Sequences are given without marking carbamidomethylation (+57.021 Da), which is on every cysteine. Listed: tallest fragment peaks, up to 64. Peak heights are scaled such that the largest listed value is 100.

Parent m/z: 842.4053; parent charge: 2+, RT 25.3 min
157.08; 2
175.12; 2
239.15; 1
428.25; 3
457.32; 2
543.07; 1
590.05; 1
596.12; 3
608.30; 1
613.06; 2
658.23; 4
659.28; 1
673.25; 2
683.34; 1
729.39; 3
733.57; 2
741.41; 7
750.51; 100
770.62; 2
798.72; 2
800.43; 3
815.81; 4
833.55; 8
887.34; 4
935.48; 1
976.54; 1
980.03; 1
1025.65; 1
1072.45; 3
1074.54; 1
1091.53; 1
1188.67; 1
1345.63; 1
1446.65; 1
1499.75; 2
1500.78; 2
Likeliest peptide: ALPGGTDNASAAGGSGPQR, almost certain, 99%
Modifications: none | Chemical formula: C67H110N24O27 | Precursor mass error: -0.7 ppm | Matched intensity: 78% | Bond coverage: 8 of 18 | Observed mass: 1682.796 Da
Ions assigned:
157.08; 2 <n/a>
175.12; 2 <y(1)>
239.15; 1 <n/a>
428.25; 3 <n/a>
457.32; 2 <y(4)>
543.07; 1 <n/a>
590.05; 1 <n/a>
596.12; 3 <n/a>
608.30; 1 <n/a>
613.06; 2 <n/a>
658.23; 4 <y(7)>
659.28; 1 <y(7) isotope>
673.25; 2 <n/a>
683.34; 1 <n/a>
729.39; 3 <y(8)>
733.57; 2 <n/a>
741.41; 7 <y(17)-H2O(2+)>
750.51; 100 <y(17)(2+)>
770.62; 2 <n/a>
798.72; 2 <n/a>
800.43; 3 <y(9)>
815.81; 4 <n/a>
833.55; 8 <prec-H2O(2+)>
887.34; 4 <y(10)>
935.48; 1 <n/a>
976.54; 1 <n/a>
980.03; 1 <n/a>
1025.65; 1 <n/a>
1072.45; 3 <y(12)>
1074.54; 1 <n/a>
1091.53; 1 <n/a>
1188.67; 1 <n/a>
1345.63; 1 <n/a>
1446.65; 1 <n/a>
1499.75; 2 <y(17)>
1500.78; 2 <y(17) isotope>

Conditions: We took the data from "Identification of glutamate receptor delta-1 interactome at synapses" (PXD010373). The sample was taken from Mus musculus. The sample: strain: Swiss; material: brain synaptic membrane fraction; time: postnatal day 15; extract: immunoprecipitation, on-bead tryptic digest. Protease for the digest: trypsin. Mass spectrometer Orbitrap Fusion Lumos, fragmentation HCD. Low-resolution MS/MS; allow 0.5 m/z on fragment masses.